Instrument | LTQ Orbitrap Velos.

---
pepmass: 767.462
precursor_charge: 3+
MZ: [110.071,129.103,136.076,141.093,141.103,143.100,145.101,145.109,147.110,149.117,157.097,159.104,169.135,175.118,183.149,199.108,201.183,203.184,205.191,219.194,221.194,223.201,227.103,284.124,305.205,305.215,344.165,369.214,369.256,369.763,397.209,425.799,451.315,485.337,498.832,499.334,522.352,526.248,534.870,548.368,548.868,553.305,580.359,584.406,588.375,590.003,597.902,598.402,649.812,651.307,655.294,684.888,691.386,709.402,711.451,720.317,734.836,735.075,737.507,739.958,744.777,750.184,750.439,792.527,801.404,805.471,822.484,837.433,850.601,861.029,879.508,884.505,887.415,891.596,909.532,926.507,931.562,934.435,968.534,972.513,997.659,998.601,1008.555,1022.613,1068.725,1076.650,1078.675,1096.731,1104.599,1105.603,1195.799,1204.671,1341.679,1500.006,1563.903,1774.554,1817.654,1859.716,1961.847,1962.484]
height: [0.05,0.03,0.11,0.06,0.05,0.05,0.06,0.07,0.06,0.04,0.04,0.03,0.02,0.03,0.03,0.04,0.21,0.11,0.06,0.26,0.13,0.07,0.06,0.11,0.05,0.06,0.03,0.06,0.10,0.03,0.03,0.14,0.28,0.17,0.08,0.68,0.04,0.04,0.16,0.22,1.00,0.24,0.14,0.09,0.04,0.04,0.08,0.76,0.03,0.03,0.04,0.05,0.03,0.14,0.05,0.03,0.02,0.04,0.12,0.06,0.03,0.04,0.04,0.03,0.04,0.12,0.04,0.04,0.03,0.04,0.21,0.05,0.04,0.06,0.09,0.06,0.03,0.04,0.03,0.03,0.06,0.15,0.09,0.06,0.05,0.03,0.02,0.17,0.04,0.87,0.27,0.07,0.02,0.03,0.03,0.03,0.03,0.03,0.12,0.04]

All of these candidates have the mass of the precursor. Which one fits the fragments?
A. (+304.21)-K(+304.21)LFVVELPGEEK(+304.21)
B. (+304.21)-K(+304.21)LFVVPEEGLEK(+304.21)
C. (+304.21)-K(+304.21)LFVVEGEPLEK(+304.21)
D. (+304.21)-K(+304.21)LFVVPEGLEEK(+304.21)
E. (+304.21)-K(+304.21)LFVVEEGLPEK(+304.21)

Result: D, (+304.21)-K(+304.21)LFVVPEGLEEK(+304.21).

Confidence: 0.99
Fragment matches: int. PE-CO at 199.108 | int. PE at 227.103 | int. PEG at 284.124 | cleaved tag at 305.215 | b1 2+ at 369.256 | b1 2+ isotope at 369.763 | int. PEGL at 397.209 | b2 2+ at 425.799 | y1 at 451.315 | b3 2+ at 499.334 | int. PEGLE at 526.248 | b4 2+ at 548.868 | y7 2+ at 553.305 | y2 at 580.359 | b5 2+ at 598.402 | int. PEGLEE at 655.294 | y3-H2O at 691.386 | y3 at 709.402 | b7 2+ at 711.451 | b1 at 737.507 | b8 2+ at 739.958 | y4 at 822.484 | b2 at 850.601 | b10 2+ at 861.029 | y5 at 879.508 | b3 at 997.659 | y6 at 1008.555 | a4 at 1068.725 | b4 at 1096.731 | y7 at 1105.603 | b5 at 1195.799 | y8 at 1204.671 | y11 at 1563.903